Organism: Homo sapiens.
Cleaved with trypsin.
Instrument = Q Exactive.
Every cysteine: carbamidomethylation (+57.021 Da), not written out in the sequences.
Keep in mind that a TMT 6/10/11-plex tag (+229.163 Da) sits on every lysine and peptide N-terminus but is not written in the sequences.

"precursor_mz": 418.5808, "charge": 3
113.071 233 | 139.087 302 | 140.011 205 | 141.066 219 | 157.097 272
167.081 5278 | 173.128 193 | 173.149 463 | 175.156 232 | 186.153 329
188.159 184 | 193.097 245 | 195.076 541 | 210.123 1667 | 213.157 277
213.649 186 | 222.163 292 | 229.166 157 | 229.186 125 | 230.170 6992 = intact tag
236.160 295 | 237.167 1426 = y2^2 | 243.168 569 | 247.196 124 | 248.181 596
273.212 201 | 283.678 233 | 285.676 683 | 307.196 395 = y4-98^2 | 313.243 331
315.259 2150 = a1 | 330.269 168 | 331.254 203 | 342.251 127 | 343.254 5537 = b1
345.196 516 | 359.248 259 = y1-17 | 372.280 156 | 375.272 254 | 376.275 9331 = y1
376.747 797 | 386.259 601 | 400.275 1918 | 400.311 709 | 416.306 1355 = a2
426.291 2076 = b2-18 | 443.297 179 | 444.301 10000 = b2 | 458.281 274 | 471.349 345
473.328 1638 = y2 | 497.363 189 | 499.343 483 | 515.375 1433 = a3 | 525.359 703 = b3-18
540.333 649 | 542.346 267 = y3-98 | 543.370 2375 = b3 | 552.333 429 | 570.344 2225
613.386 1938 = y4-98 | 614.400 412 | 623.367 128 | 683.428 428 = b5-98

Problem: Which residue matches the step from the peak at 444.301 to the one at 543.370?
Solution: Gap: 99.069 | Match: valine (V) | Residue mass: 99.068

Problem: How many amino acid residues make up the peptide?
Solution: It contains 7 residues.

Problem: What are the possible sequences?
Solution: LTVAS[Phospho]PK
Conf.: 99%

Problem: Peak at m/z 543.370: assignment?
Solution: Assignment for m/z 543.370: b3, i.e. the first 3 residues (LTV), charge 1+.